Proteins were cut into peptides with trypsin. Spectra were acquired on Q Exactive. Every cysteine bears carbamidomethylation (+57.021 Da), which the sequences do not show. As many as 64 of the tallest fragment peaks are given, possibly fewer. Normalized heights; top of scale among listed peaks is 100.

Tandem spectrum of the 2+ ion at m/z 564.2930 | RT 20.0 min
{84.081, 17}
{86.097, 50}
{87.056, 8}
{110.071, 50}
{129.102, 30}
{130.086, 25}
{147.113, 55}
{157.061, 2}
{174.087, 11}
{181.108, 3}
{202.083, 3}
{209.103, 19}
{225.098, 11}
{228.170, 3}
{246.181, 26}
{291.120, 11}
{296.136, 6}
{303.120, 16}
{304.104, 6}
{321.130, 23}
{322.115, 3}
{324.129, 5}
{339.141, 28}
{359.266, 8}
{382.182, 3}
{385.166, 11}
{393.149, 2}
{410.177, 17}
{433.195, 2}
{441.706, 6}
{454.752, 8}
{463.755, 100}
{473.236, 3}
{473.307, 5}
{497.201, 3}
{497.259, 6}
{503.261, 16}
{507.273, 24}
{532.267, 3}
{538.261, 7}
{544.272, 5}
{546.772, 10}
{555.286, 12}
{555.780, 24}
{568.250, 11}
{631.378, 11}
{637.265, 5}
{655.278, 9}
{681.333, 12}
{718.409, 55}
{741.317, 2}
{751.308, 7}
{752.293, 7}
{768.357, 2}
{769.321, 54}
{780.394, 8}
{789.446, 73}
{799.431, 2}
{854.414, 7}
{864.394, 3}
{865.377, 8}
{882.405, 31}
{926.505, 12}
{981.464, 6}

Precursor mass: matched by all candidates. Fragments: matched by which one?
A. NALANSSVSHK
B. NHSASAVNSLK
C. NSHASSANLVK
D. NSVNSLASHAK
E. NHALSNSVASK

The answer is NSHASSANLVK, option C. Matches among the b and y ions: 3 for A, 10 for B, 18 for C, 6 for D and 3 for E.

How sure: 0.99
Annotated peaks:
y(1)	147.113
y(2)	246.181
y(3)	359.266
y(4)	473.307
y(6)	631.378
y(7)	718.409
y(8)	789.446
y(9)	926.505
y(9) 2+	463.755
y(10) 2+	507.273
b(2)	202.083
b(3)	339.141
b(4)	410.177
b(7)	655.278
b(8)	769.321
b(8) 2+	385.166
b(9)	882.405
b(9) 2+	441.706
y(1)-H2O	129.102
y(1)-NH3	130.086
y(2)-H2O	228.170
y(9)-H2O 2+	454.752
b(3)-H2O	321.130
b(3)-NH3	322.115
b(4)-NH3	393.149
b(7)-H2O	637.265
b(8)-H2O	751.308
b(8)-NH3	752.293
b(9)-H2O	864.394
b(9)-NH3	865.377
b(9)-NH3 2+	433.195
a(1)	87.056
a(2)	174.087
a(4)	382.182
a(9)	854.414
precursor-H2O 2+	555.286
precursor-NH3 2+	555.780
int HA-CO	181.108
int HA	209.103
int SH	225.098
int SHA	296.136
Imm-K-NH3	84.081
Imm-L/I	86.097
Imm-H	110.071